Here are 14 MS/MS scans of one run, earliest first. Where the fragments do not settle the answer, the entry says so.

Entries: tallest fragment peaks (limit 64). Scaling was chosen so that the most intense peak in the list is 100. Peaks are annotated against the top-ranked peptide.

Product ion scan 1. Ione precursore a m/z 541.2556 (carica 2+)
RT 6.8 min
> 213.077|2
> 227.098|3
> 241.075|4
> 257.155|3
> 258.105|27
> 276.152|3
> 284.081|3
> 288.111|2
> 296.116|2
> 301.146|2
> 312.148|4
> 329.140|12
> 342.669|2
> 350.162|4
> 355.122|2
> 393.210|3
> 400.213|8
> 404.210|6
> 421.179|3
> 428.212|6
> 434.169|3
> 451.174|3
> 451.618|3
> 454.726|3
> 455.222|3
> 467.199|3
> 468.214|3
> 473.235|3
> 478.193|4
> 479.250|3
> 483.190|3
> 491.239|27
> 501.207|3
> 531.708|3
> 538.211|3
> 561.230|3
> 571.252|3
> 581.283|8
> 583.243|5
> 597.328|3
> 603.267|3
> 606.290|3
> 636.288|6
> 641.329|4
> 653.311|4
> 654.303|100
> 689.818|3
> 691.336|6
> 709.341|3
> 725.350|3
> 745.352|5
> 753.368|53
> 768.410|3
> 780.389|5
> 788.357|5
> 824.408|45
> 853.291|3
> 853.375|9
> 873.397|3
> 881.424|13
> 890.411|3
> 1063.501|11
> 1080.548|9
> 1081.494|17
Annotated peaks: none
Match: unidentified

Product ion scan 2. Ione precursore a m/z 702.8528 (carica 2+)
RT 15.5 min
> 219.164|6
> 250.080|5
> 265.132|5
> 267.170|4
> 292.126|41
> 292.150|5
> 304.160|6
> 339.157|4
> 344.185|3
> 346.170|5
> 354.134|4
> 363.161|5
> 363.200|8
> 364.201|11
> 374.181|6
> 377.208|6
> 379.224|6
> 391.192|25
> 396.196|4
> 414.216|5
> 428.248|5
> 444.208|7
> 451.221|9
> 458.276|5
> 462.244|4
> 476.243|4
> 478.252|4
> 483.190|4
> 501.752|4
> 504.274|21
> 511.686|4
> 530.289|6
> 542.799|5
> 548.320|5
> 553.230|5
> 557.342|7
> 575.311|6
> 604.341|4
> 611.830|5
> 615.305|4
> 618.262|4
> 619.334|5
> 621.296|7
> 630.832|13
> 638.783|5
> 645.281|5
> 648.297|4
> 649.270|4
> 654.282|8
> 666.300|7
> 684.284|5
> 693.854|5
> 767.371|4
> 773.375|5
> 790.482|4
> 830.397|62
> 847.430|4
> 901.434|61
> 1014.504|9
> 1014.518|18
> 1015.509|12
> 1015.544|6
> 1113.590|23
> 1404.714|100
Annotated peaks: y(4) (478.252), y(5) (615.305), y(7) (773.375), y(8) (830.397), y(9) (901.434), y(9)(2+) (451.221), y(10) (1014.518), y(11) (1113.590), y(12)(2+) (630.832), b(3) (292.126), b(4) (391.192), b(5) (504.274), b(6) (575.311), a(4) (363.200), p-18(2+) (693.854), p (1404.714)
Match: SGFVLAGASHETTK - 0.99
Modifications: none
Precursor mass error: -9.6 ppm
Explained intensity: 61%
Termini: one end was not made by the enzyme
Stretches of unproven order: S1-G2, A8-S9, E11-K14

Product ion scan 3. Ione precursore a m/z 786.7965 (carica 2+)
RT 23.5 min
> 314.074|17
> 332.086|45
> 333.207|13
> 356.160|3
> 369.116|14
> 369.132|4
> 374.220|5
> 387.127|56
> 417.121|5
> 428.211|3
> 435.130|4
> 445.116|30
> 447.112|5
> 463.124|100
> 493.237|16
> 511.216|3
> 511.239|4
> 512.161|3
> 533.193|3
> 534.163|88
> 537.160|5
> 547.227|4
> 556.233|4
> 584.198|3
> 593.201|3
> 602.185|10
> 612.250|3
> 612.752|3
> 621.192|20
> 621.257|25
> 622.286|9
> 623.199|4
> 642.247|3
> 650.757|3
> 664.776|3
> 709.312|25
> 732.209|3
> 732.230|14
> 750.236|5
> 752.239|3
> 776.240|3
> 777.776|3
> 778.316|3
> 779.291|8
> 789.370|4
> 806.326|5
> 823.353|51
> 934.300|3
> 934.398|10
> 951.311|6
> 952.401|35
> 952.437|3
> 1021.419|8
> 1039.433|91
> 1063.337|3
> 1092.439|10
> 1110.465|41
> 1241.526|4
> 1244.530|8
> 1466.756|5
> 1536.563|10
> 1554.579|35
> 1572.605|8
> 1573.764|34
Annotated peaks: y(3) (333.207), y(4) (493.237), y(5) (622.286), y(6) (709.312), y(7) (823.353), y(8) (952.401), y(9) (1039.433), y(10) (1110.465), y(11) (1241.526), y(11)(2+) (621.257), y(12)(2+) (664.776), b(3) (332.086), b(4) (463.124), b(5) (534.163), b(6) (621.192), b(7) (750.236), b(9) (951.311), y(7)-17 (806.326), y(8)-18 (934.398), y(9)-18 (1021.419), y(9)-18(2+) (511.216), y(10)-18 (1092.439), y(10)-17(2+) (547.227), y(11)-18(2+) (612.250), y(11)-17(2+) (612.752), b(3)-18 (314.074), b(4)-18 (445.116), b(7)-18 (732.230), b(9)-17 (934.300), b(10)-17 (1063.337), a(4) (435.130), a(6) (593.201), p-18(2+) (777.776)
Match: C(pyrocam)TSMASENSEC(cam)SVK - 0.70

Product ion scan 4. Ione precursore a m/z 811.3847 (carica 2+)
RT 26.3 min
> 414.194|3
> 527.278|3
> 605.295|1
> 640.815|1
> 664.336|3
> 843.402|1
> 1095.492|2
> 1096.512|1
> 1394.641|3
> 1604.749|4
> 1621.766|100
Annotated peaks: y(7) (843.402), y(9) (1095.492), y(12) (1394.641), b(4) (414.194), b(5) (527.278), b(6) (664.336), p (1621.766)
Match: NLDAIHDTVHEMAR - 0.90
Modifications: none
Precursor mass error: -8.0 ppm
Explained intensity: 93%
Termini: one end was not made by the enzyme
Stretches of unproven order: N1-L2, D3-A4, T8-R14

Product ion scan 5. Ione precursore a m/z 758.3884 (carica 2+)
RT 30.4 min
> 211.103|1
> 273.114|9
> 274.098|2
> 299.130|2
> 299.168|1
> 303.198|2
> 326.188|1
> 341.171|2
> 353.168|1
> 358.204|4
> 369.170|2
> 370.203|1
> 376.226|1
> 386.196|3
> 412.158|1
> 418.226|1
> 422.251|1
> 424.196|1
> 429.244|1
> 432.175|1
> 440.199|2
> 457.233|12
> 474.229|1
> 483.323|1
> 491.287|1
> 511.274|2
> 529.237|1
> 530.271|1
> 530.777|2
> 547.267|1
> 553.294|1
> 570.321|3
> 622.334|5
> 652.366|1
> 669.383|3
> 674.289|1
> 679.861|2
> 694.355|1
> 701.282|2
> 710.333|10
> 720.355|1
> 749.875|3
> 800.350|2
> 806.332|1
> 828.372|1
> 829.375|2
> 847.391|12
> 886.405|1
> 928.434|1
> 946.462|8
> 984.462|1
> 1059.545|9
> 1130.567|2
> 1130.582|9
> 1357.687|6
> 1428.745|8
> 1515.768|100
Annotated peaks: y(6) (847.391), y(6)(2+) (424.196), y(7) (946.462), y(8) (1059.545), y(8)(2+) (530.271), y(11) (1357.687), y(12) (1428.745), b(5) (457.233), b(6) (570.321), b(7) (669.383), y(6)-18 (829.375), y(7)-18 (928.434), b(6)-17 (553.294), b(7)-17 (652.366), p-17(2+) (749.875), p (1515.768)
Match: SAANLIVEEED(cam)LR - 0.10; else SAANLIVE(cam)EEDLR - 0.05; else SAANLIVEE(cam)EDLR - 0.05; else SAANLIVEEE(cam)DLR - 0.05

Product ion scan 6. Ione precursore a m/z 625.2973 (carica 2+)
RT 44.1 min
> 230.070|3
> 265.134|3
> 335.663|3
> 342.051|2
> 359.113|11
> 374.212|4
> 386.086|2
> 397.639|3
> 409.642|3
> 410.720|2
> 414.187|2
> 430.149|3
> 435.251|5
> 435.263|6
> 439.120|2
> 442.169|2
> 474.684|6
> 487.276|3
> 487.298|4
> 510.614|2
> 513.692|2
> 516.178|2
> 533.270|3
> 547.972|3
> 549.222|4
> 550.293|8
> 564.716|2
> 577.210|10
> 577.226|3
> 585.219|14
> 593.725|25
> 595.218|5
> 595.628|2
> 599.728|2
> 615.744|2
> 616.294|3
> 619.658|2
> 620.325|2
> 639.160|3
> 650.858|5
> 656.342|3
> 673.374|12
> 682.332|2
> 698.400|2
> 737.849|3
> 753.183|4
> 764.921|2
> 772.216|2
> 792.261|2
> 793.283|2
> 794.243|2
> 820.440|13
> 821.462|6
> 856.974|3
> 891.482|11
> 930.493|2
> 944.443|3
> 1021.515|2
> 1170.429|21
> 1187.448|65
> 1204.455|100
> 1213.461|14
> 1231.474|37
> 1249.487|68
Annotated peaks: y(3) (374.212), y(4) (487.298), y(5) (673.374), y(6) (820.440), y(6)(2+) (410.720), y(7) (891.482), b(3) (359.113), b(4) (430.149), b(5) (577.226), y(5)-17 (656.342), p-18(2+) (616.294)
Match: NDEAFWIQAR - 0.70

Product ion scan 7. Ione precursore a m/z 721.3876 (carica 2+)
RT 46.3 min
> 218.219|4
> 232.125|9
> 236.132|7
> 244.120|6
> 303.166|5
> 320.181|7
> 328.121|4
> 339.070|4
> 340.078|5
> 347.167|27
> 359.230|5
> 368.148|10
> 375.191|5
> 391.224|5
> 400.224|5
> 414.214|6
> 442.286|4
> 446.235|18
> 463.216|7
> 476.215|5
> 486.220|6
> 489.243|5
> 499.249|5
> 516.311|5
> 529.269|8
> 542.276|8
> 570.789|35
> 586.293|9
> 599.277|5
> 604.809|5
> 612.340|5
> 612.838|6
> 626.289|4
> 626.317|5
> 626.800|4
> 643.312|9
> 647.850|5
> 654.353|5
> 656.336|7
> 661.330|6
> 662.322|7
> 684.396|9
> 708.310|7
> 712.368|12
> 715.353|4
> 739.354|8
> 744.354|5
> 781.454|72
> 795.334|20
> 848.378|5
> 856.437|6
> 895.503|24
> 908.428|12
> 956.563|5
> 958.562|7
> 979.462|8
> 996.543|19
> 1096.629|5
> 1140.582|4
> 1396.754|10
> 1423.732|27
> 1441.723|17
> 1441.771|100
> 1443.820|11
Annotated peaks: y(6) (684.396), y(7) (781.454), y(7)(2+) (391.224), y(8) (895.503), y(9) (996.543), y(11)(2+) (612.340), y(12)(2+) (647.850), b(3) (347.167), b(4) (446.235), b(6) (661.330), b(5)-18 (529.269), b(6)-18 (643.312), p (1441.771), y(11)(2+)+i (612.838)
Match: FAQVTNPPIDAIR - 0.99
Modifications: none
Precursor mass error: -8.2 ppm
Explained intensity: 45%
Termini: one end was not made by the enzyme
Stretches of unproven order: P8-R13

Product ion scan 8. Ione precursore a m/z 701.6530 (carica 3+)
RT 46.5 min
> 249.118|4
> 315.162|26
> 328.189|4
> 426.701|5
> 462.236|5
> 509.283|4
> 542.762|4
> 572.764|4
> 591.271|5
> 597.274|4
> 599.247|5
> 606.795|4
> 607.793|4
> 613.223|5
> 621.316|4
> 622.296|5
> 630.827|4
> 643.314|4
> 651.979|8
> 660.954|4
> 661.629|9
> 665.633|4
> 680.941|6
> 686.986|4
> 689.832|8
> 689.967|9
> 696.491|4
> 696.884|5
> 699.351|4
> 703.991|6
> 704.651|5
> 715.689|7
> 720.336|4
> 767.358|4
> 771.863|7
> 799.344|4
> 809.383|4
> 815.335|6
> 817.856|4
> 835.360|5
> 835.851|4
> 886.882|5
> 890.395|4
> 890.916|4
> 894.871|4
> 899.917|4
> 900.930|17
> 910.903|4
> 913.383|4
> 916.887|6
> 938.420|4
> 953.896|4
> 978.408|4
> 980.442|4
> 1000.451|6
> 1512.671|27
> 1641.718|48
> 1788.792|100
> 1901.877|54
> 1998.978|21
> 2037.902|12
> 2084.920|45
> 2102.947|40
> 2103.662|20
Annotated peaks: none
Match: no reliable match

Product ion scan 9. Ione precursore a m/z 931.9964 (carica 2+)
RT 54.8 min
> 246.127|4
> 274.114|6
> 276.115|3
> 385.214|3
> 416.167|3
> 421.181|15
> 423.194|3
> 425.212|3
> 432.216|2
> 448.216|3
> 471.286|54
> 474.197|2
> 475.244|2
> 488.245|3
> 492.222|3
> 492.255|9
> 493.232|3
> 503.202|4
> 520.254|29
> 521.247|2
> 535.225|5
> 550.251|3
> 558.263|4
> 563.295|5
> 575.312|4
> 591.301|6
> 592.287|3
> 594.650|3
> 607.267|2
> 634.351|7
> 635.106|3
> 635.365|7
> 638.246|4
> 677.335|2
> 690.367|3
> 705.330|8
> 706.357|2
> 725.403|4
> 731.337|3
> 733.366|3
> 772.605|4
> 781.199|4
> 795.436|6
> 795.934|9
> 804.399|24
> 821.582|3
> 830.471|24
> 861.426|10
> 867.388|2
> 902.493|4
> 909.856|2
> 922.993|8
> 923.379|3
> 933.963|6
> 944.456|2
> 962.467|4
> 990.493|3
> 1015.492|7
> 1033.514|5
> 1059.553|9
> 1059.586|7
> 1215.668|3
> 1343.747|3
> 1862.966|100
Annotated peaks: y(4) (471.286), y(5) (634.351), y(7) (830.471), y(10) (1059.586), y(12) (1215.668), y(14) (1343.747), y(16)(2+) (795.436), b(3) (421.181), b(4) (520.254), b(5) (591.301), b(7) (705.330), b(8) (804.399), b(9) (861.426), b(10) (962.467), b(11) (1033.514), b(10)-18 (944.456), b(11)-18 (1015.492), a(2) (246.127), a(5) (563.295), a(7) (677.335), p-18(2+) (922.993), p (1862.966), internal VYPQ (488.245), y(16)(2+)+i (795.934)
Match: (carb)-MVFVAGGVGTAPVYPQVK - 0.90
Modifications: carbamylation on the N-terminus
Precursor mass error: +1.2 ppm
Explained intensity: 70%
Stretches of unproven order: M1-V2, P12-V13, P15-K18

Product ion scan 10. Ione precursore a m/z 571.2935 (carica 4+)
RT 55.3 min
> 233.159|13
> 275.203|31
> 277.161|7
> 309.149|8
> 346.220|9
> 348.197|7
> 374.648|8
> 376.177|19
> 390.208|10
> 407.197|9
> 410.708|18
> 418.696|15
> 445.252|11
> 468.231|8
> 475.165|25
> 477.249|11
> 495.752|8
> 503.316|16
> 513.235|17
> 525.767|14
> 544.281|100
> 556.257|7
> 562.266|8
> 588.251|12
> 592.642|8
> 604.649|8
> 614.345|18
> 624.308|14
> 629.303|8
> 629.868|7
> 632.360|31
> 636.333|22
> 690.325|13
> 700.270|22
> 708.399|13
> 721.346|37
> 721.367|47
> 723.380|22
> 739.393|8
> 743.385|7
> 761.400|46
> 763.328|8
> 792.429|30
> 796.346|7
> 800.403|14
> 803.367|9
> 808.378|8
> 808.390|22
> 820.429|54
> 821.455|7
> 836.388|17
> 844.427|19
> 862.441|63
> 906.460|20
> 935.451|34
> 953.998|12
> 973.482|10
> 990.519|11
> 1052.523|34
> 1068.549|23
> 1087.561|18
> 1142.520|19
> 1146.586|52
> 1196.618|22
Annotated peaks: y(2) (275.203), y(4) (503.316), y(8) (990.519), y(8)(2+) (495.752), y(9) (1087.561), y(9)(2+) (544.281), y(13)(2+) (800.403), y(16)(2+) (953.998), y(16)(3+) (636.333), b(7) (820.429), b(18)(2+) (1068.549), y(6)-17 (743.385), y(8)-17 (973.482), a(3) (348.197), internal PPLH (445.252), internal PLHEF (624.308), internal PPLHEF (721.367), internal PLHEFV (723.380)
Match: FLDPPLHEFVPTEE(cam)ADIKK - 0.20; else FLDPPLHEFVPTE(cam)EADIKK - 0.15

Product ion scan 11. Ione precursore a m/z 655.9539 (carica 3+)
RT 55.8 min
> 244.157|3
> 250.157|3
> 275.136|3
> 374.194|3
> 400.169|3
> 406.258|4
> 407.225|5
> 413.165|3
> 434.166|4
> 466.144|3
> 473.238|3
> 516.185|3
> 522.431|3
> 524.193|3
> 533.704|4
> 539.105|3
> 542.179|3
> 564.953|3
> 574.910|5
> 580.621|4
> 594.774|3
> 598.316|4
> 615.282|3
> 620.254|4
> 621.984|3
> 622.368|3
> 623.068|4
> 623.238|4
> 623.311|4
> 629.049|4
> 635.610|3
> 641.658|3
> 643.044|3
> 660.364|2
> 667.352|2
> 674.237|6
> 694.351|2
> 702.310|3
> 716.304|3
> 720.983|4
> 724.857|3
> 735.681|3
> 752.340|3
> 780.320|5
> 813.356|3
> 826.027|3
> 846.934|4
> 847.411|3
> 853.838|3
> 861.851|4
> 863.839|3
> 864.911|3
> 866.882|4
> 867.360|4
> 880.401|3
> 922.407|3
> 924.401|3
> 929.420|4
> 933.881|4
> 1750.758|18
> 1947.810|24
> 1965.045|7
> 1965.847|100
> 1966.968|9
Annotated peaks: none
Match: no reliable match

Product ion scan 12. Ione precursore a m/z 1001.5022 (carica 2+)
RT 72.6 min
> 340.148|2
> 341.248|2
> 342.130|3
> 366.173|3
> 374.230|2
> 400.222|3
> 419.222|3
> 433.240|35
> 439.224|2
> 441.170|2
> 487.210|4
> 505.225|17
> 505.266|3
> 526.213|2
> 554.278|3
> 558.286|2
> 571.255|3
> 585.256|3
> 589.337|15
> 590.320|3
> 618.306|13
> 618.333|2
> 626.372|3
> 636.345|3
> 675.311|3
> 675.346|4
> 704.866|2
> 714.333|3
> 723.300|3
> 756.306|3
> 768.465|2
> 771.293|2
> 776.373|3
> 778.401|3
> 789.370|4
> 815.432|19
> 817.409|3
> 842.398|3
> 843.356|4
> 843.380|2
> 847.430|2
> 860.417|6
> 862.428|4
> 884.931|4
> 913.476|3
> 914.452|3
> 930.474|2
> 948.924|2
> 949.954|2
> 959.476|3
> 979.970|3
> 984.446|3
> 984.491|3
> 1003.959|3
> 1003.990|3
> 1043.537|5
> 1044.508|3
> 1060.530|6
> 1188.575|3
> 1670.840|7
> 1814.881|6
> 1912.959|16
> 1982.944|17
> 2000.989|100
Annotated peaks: y(4) (433.240), y(5) (589.337), y(7) (815.432), y(9) (1043.537), b(4) (505.225), b(5) (618.306), b(7) (789.370), b(8) (860.417), b(9) (959.476), b(17) (1912.959), b(3)-18 (340.148), b(4)-18 (487.210), b(8)-18 (842.398), b(8)-17 (843.380), b(14)-18(2+) (776.373)
Match: EIDFLGNAVNNPERPFVA - 0.99
Modifications: none
Precursor mass error: -2.9 ppm
Explained intensity: 36%
Termini: one end was not made by the enzyme
Stretches of unproven order: E1-F4, G6-N7, P12-E13, P15-V17

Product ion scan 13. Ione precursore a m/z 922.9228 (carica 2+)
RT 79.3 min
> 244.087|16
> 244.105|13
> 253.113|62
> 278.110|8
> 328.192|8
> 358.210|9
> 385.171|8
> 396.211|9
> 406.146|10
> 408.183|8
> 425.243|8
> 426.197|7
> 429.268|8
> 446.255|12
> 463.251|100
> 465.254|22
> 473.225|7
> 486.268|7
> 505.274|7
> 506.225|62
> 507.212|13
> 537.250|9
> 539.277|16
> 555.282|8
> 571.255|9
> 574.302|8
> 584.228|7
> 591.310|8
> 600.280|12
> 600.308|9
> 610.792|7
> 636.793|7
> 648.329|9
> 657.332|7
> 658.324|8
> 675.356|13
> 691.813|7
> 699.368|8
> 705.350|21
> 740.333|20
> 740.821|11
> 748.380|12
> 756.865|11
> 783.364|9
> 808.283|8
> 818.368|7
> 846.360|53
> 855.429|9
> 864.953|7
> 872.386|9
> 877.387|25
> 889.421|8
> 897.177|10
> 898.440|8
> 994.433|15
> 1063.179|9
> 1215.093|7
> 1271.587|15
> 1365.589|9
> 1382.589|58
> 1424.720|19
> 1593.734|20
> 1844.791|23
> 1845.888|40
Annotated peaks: y(2) (253.113), y(4) (463.251), y(5) (591.310), y(6) (648.329), y(7) (705.350), b(4) (506.225), b(7) (846.360), b(12) (1382.589), internal PIF (358.210), internal QPIF (486.268)
Match: VYNEPNEFFGGQPIFS - 0.90
Modifications: none
Precursor mass error: -5.8 ppm
Explained intensity: 39%
Termini: one end was not made by the enzyme
Stretches of unproven order: V1-E4, P5-E7, P13-I14, F15-S16

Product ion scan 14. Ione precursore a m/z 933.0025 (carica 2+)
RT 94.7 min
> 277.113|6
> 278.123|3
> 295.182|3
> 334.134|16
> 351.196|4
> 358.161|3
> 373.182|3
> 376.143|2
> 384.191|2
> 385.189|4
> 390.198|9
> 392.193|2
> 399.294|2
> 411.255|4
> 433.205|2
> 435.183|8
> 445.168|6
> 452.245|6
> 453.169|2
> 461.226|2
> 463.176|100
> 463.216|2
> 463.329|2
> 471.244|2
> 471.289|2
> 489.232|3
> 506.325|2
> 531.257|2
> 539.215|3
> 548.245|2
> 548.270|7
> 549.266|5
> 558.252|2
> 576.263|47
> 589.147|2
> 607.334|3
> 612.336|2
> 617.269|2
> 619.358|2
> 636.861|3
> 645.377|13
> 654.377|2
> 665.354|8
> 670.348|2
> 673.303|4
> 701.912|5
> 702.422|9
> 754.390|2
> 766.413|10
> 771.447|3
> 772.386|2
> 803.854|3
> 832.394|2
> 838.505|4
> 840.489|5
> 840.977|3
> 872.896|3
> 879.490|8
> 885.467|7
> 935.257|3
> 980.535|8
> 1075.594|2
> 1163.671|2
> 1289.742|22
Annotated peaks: y(3) (351.196), y(4) (452.245), y(6) (665.354), y(7) (766.413), y(8) (879.490), y(9) (980.535), y(12) (1289.742), y(12)(2+) (645.377), y(13)(2+) (701.912), b(3) (334.134), b(4) (463.176), b(5) (576.263), b(6) (673.303), b(7) (772.386), b(8) (885.467), y(10)-18 (1075.594), y(12)-17(2+) (636.861), b(4)-18 (445.168), b(5)-18 (558.252), b(7)-18 (754.390), a(4) (435.183), a(5) (548.270), internal FEI (390.198), internal PVLT (411.255)
Match: DAFEIPVLTLTNVTGFK - 0.99
Modifications: none
Precursor mass error: -4.2 ppm
Explained intensity: 73%
Termini: one end was not made by the enzyme
Stretches of unproven order: D1-F3, N12-V13, G15-K17

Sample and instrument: Cleaved with trypsin.